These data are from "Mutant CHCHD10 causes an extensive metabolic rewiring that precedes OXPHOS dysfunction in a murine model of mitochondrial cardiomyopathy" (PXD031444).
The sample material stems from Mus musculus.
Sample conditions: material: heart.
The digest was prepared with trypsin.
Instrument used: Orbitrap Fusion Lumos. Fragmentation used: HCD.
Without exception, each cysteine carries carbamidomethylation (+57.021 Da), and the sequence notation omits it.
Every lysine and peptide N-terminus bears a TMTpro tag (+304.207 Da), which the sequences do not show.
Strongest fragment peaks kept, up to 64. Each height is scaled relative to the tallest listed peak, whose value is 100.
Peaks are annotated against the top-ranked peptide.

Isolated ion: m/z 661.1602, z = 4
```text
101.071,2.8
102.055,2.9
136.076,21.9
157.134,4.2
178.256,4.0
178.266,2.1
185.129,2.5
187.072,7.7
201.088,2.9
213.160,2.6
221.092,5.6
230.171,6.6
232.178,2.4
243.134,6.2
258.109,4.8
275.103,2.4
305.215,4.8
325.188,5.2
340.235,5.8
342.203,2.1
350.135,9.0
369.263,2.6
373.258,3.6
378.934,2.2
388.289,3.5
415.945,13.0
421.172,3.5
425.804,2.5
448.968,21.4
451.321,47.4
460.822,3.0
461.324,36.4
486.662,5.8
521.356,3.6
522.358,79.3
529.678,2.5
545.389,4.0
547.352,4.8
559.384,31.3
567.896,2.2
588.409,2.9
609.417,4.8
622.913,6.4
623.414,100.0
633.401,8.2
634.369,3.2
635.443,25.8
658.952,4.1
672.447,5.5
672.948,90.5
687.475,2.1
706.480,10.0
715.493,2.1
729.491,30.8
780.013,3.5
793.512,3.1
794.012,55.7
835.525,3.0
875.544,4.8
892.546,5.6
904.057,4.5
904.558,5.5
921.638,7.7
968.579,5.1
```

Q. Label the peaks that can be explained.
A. 101.071: Q immonium, 102.055: E immonium, 136.076: Y immonium, 157.134: int. LA-CO, 185.129: int. LA, 187.072: int. GE, 201.088: int. EA, 213.160: int. VL, 221.092: int. YG, 243.134: int. LE, 258.109: int. GEA, 305.215: tag ion, 325.188: int. PVQ, 342.203: int. VLE, 350.135: int. EYG, 369.263: b(1)++, 421.172: int. YGEA, 425.804: b(2)++, 451.321: y(1), 461.324: b(3)++, 522.358: y(2), 559.384: b(5)++, 623.414: b(6)++, 635.443: y(3), 672.948: b(7)++, 706.480: y(4), 729.491: b(8)++, 794.012: b(9)++, 835.525: y(5), 875.544: b(10)++, 892.546: y(6), 904.057: b(11)++, 904.558: b(11)++ isotope, 921.638: b(3), 968.579: b(12)++

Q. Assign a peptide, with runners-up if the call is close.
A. KLAPVQVLEYGEAIAK
Posterior probability: 99%
Also possible: none

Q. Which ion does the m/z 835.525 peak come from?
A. Peak at m/z 835.525, assigned y(5): the last 5 residues (EAIAK), charge 1+.